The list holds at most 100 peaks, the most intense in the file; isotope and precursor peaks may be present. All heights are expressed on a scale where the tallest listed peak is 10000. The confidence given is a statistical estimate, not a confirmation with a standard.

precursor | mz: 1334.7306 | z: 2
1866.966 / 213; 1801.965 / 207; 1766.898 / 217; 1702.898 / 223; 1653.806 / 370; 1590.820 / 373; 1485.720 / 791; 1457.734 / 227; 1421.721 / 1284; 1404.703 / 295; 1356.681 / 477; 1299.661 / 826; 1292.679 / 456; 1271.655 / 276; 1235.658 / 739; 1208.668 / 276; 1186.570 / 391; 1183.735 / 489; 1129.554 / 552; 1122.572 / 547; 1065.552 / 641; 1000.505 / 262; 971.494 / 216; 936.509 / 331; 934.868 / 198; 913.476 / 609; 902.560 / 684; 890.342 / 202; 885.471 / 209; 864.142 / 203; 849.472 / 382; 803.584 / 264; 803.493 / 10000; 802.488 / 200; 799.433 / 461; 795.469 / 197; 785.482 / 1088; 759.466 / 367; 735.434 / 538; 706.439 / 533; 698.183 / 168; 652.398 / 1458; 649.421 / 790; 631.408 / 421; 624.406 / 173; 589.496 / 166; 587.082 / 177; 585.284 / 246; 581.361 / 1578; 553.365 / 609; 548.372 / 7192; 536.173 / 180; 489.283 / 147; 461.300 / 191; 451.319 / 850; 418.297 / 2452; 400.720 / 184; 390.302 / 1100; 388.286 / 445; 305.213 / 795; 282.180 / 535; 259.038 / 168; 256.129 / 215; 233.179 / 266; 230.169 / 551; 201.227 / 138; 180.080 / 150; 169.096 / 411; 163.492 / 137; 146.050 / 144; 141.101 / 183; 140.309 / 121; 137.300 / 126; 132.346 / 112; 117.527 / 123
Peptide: (tmtpro)-IYAM(ox)NSEGLGEPALVPGTPK(tmtpro) 99%
Formula: C107[13C]14H196N24[15N]4O36S; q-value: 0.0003; From protein: Titin (Ttn, A2ASS6); Protein's organism: Mus musculus
Assigned peaks:
| m/z | ion |
|---|---|
| 141.101 | int. PA-CO |
| 169.096 | int. PA |
| 256.129 | int. PGT |
| 282.180 | int. PAL |
| 305.213 | cleaved tag |
| 390.302 | a1 |
| 418.297 | b1 |
| 451.319 | y1 |
| 548.372 | y2 |
| 553.365 | a2 |
| 581.361 | b2 |
| 624.406 | a3 |
| 631.408 | y3-H2O |
| 649.421 | y3 |
| 652.398 | b3 |
| 706.439 | y4 |
| 735.434 | b4-CH4SO |
| 785.482 | y5-H2O |
| 799.433 | b4 |
| 803.493 | y5 |
| 849.472 | b5-CH4SO |
| 902.560 | y6 |
| 913.476 | b5 |
| 936.509 | b6-CH4SO |
| 1000.505 | b6 |
| 1065.552 | b7-CH4SO |
| 1122.572 | b8-CH4SO |
| 1129.554 | b7 |
| 1183.735 | y9 |
| 1186.570 | b8 |
| 1235.658 | b9-CH4SO |
| 1271.655 | a9 |
| 1292.679 | b10-CH4SO |
| 1299.661 | b9 |
| 1356.681 | b10 |
| 1421.721 | b11-CH4SO |
| 1457.734 | a11 |
| 1485.720 | b11 |
| 1653.806 | b13 |
| 1702.898 | b14-CH4SO |
| 1766.898 | b14 |
| 1801.965 | b15-CH4SO |

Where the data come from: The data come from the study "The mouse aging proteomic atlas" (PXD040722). The sample material stems from Mus musculus. Experimental condition: strain: C57BL/6J; genotype: wild type; mixed in run: ages 6, 15, 24 and 30 months. Digestion: trypsin. Run on Orbitrap Fusion Lumos.